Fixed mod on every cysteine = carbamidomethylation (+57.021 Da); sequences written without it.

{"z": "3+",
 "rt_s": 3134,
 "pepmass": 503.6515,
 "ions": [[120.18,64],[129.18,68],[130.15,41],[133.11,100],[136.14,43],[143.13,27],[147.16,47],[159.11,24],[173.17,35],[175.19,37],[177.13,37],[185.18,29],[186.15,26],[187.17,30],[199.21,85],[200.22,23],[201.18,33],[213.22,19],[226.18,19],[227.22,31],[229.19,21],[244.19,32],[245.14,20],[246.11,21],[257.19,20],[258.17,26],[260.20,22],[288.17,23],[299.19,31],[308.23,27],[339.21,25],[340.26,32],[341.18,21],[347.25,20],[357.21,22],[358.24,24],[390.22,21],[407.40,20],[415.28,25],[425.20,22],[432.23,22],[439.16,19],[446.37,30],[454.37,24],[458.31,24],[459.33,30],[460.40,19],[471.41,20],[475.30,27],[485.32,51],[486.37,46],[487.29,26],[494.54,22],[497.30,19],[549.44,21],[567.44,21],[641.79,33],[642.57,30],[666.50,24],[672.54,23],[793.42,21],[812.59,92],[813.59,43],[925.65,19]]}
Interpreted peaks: 147.16 -> y(1) +K; 246.11 -> y(2) +V; 358.24 -> y(6)^2+; 812.59 -> y(7) +P; 925.65 -> y(8) +I; 549.44 -> y(10)^2+ +AT; 641.79 -> y(12)^2+ +GQ; 227.22 -> b(2) +LL; 129.18 -> y(1)-H2O; 229.19 -> y(2)-NH3; 340.26 -> b(7)-H2O^2+; 199.21 -> a(2); 454.37 -> b(9)^2+ or y(8)-H2O^2+; 813.59 -> y(7) isotope
ID: LLGQATIPLKDLVK
Confidence: near certain, 99%
Modified residues: none
Taxon: Exaiptasia diaphana
Order taken from the database: G3-Q4, A5-T6, L9-L12

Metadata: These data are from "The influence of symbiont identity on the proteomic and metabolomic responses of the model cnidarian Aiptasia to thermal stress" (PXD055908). Sample species: Exaiptasia diaphana. Experimental condition: material: host tissue fraction (symbionts removed). Proteins were digested with trypsin. Instrument: Orbitrap Fusion Lumos, HCD. MS2 resolution: low (0.5 m/z tolerance).